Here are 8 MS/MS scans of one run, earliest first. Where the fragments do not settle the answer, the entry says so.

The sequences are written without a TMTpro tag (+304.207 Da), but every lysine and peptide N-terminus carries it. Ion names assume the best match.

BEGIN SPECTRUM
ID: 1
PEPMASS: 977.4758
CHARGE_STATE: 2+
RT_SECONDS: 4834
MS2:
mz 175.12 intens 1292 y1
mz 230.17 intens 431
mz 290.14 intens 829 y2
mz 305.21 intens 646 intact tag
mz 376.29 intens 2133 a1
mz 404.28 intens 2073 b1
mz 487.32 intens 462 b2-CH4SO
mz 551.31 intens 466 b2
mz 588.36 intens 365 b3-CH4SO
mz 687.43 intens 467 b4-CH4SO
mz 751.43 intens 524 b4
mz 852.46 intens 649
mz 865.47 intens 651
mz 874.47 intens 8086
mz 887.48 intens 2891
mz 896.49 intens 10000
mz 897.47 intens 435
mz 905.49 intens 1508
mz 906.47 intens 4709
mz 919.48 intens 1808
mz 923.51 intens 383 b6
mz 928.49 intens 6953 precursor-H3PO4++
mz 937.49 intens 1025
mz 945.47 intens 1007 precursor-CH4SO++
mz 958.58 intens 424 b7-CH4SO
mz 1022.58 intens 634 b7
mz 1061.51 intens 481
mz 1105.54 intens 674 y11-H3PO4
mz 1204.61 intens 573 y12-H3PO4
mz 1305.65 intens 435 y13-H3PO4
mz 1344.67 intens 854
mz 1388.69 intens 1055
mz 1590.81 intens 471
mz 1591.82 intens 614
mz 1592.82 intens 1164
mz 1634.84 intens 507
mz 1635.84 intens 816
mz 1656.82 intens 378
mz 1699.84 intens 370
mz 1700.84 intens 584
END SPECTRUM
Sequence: VM[+15.9949]TVTAVTTTATS[+79.9663]DR, probability 35%; else VM[+15.9949]TVTAVT[+79.9663]TTATSDR, probability 25%; else VM[+15.9949]TVTAVTT[+79.9663]TATSDR, probability 15%; else VM[+15.9949]TVTAVTTT[+79.9663]ATSDR, probability 10%
The peaks do not settle the modification site.
Measured neutral mass: 1952.937 Da

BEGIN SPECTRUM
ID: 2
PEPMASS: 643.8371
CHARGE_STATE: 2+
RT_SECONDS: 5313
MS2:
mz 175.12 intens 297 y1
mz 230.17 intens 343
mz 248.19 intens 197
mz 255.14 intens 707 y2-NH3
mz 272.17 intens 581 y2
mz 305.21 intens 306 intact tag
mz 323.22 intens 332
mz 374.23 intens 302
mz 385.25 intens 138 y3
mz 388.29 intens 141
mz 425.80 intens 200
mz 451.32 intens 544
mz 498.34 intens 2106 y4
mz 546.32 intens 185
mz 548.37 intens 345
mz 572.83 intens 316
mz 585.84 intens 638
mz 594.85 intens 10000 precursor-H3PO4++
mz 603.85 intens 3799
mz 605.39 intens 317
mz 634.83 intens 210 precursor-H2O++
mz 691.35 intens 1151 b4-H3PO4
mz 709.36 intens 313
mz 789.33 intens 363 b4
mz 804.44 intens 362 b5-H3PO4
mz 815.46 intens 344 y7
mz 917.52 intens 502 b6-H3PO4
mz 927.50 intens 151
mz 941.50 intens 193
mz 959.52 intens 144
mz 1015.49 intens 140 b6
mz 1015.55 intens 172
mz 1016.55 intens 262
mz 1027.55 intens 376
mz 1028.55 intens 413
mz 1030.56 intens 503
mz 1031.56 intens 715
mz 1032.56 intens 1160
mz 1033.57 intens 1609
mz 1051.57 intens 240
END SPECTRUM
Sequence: S[+79.9663]TTDLLPR, probability 98%
Molecular formula: C46[13C]7H93N12[15N]2O20P
Calculated monoisotopic mass: 1285.6604 Da
Precursor error: -0.6 ppm
Measured neutral mass: 1285.660 Da

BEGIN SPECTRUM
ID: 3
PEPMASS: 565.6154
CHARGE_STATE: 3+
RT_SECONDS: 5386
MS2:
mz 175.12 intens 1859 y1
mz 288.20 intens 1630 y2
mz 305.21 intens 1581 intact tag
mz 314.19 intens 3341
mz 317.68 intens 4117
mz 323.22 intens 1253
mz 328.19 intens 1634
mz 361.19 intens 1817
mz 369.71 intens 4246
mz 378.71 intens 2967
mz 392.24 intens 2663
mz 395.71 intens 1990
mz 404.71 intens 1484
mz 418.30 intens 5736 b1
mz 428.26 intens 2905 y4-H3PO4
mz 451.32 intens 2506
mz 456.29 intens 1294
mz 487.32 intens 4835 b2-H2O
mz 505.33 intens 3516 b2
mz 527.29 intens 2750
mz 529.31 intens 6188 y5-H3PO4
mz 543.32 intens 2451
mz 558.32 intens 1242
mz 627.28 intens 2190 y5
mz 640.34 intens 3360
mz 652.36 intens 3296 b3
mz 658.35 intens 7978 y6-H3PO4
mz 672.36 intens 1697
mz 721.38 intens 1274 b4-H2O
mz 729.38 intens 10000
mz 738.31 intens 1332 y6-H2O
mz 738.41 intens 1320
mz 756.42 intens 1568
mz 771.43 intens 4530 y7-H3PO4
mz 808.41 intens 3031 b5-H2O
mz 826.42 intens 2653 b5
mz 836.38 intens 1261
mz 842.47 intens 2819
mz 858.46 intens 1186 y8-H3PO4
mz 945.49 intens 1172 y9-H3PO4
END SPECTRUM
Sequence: LSM[+15.9949]SSLETAS[+79.9663]LR, probability 85%; else LSM[+15.9949]SSIETAS[+79.9663]LR, probability 10%
The I/L forms fit the peaks equally well.
Molecular formula: C61[13C]7H121N16[15N]2O27PS
Calculated monoisotopic mass: 1693.8282 Da
Precursor error: -2.3 ppm
Measured neutral mass: 1693.824 Da

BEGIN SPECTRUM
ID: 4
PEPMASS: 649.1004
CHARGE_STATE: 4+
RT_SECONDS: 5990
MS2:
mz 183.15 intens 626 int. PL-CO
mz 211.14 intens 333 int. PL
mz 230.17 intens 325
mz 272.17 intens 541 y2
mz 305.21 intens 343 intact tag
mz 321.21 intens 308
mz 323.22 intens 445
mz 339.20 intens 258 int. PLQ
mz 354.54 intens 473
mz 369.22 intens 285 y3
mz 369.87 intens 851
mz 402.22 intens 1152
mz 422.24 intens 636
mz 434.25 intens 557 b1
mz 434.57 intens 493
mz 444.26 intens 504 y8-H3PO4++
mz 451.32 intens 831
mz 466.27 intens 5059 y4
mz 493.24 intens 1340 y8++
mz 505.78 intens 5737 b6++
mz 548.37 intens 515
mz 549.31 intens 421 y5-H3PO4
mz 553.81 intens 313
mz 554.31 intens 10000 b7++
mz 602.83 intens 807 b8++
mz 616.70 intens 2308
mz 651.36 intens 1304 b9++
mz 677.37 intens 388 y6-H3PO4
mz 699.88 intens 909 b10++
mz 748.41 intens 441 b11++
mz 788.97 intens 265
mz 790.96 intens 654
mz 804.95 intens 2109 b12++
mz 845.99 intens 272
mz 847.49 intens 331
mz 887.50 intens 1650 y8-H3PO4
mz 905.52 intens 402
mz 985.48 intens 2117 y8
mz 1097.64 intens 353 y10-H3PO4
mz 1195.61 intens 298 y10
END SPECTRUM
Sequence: EPPRPEPPPPPLPLQT[+79.9663]PPPR, probability 98%
Molecular formula: C111[13C]7H187N28[15N]2O33P
Calculated monoisotopic mass: 2592.3790 Da
Precursor error: -2.5 ppm
Measured neutral mass: 2592.372 Da

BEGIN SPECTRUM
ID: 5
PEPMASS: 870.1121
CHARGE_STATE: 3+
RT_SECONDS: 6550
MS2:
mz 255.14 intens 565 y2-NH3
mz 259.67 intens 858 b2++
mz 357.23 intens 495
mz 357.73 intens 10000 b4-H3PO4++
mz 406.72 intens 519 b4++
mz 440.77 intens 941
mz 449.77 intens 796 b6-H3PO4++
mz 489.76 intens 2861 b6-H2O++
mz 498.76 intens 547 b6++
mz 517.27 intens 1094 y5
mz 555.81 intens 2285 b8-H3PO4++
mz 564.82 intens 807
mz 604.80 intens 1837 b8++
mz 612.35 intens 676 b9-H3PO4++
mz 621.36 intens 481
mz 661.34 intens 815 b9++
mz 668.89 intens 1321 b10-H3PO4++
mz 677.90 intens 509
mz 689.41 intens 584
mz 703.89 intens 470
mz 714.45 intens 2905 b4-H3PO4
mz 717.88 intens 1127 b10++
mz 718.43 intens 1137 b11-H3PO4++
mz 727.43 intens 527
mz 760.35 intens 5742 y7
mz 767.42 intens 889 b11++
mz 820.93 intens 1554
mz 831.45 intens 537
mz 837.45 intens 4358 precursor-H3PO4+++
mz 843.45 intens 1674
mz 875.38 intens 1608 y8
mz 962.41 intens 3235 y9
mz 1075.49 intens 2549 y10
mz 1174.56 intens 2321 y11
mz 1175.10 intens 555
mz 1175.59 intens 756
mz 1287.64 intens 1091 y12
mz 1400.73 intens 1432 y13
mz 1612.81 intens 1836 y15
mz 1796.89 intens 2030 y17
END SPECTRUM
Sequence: GRLT[+79.9663]PSPDIIVLSDNEASSPR, probability 98%
Molecular formula: C102[13C]7H184N29[15N]2O40P
Calculated monoisotopic mass: 2607.3230 Da
Precursor error: -3.3 ppm
Measured neutral mass: 2607.314 Da

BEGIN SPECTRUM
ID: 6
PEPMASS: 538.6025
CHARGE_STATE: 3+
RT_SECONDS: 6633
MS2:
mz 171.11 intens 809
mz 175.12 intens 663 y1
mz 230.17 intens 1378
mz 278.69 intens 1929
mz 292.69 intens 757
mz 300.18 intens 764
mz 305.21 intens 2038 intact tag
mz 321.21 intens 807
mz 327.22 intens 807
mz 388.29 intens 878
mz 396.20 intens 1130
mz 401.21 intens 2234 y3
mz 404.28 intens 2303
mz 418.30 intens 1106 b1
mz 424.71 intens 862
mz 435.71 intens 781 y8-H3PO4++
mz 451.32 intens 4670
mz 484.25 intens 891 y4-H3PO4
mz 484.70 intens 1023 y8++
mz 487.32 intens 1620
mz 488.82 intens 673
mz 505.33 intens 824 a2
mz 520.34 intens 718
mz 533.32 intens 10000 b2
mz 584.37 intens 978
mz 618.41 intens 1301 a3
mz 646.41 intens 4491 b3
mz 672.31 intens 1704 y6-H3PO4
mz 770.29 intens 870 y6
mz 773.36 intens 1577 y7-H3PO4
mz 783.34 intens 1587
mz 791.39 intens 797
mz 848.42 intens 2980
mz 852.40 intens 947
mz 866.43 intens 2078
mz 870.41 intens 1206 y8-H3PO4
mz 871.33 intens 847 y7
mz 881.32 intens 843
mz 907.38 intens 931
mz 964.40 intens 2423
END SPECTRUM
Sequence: LDIPTGMT[+79.9663]PER, probability 99%
Molecular formula: C60[13C]7H114N15[15N]2O24PS
Calculated monoisotopic mass: 1612.7857 Da
Precursor error: +0.0 ppm
Measured neutral mass: 1612.786 Da

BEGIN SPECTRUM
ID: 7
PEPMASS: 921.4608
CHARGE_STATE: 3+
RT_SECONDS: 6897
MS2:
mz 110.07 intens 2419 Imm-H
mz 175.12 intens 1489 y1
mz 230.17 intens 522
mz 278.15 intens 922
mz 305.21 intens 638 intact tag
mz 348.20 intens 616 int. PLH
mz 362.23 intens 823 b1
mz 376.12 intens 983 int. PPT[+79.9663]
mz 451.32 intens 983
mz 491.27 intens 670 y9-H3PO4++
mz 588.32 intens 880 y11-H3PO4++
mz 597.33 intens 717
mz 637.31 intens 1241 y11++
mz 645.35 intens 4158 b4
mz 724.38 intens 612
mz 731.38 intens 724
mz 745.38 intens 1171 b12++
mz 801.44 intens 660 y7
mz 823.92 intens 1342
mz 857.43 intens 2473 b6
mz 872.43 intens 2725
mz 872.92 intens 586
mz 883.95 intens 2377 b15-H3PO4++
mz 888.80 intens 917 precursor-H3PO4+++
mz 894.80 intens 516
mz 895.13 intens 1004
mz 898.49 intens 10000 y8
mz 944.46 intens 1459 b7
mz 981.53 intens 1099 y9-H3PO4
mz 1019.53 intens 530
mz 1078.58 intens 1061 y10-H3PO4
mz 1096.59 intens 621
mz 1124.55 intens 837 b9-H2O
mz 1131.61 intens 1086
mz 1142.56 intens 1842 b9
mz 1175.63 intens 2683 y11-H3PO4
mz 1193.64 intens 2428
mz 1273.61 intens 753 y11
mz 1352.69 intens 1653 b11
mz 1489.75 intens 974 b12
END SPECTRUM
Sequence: GPGEPDSPTPLHPPT[+79.9663]PPILSTDR, probability 99%
Molecular formula: C113[13C]7H190N29[15N]2O41P
Calculated monoisotopic mass: 2761.3649 Da
Precursor error: -1.6 ppm
Measured neutral mass: 2761.361 Da

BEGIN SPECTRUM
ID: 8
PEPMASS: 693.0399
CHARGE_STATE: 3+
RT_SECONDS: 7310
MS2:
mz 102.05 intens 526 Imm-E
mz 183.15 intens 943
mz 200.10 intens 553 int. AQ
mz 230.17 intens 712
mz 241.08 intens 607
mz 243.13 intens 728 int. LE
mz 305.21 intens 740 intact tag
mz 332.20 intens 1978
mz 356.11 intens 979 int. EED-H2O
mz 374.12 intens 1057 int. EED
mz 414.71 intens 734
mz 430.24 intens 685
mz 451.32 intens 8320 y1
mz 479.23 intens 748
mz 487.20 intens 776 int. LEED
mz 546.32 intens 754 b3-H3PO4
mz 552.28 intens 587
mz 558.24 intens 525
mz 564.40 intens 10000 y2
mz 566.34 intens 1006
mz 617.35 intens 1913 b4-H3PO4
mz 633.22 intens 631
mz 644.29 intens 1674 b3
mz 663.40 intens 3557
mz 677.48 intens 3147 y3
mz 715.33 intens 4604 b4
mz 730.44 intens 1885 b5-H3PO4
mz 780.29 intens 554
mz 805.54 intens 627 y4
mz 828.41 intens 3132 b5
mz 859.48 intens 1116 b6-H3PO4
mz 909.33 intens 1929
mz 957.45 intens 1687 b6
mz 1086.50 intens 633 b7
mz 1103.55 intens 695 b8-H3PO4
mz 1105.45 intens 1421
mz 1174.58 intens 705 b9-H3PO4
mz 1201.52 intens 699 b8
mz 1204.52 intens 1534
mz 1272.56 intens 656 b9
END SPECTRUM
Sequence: S[+79.9663]TAALEEDAQILK, probability 75%; else ST[+79.9663]AALEEDAQILK, probability 25%
The peaks do not settle the modification site.
Measured neutral mass: 2076.098 Da

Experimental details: Sample details: fraction: 7. Proteins were proteolysed with trypsin. Peptides were fragmented with HCD.